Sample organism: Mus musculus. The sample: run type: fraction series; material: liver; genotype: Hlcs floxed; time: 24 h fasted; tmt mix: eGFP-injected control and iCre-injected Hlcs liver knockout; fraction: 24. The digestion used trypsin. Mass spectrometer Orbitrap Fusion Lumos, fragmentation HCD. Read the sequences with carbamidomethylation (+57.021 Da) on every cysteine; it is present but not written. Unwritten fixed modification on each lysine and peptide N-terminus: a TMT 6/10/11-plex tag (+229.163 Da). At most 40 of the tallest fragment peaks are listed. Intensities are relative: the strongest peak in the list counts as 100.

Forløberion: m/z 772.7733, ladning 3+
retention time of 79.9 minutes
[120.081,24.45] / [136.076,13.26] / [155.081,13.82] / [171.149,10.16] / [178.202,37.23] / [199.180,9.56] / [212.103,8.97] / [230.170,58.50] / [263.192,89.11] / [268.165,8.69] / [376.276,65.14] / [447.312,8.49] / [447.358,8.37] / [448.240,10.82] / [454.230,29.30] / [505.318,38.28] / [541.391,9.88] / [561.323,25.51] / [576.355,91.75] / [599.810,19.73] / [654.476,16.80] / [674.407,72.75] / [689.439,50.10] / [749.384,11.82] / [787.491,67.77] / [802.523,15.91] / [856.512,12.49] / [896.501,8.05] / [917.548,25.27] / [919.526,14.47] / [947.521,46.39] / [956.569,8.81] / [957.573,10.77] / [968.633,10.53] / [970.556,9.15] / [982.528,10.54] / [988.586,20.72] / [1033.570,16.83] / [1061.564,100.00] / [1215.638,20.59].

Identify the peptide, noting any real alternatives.
#1 W(diox)LLLCNPGLADLIAEK	probable, 90%

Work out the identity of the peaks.
- b6, 1061.56
- y3, 576.36
- b3, 674.41
- b4, 787.49
- y1, 376.28
- whole tag, 230.17
- y4, 689.44
- b5, 947.52
- y2, 505.32
- int. PGLAD, 454.23
- b2, 561.32
- y6, 917.55
- y7, 988.59
- b8, 1215.64
- a6, 1033.57
- y5, 802.52
- a5, 919.53
- int. PG, 155.08
- b1, 448.24
- int. NP, 212.10
- int. PGL, 268.17

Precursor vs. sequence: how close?
The theoretical value, m/z 772.7728, yields a relative error of +0.7 ppm.

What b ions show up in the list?
b1, b2, b3, b4, b5, b6 and b8.

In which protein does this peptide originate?
Glycogen phosphorylase, liver form (Pygl, Q9ET01), residues 492 to 507.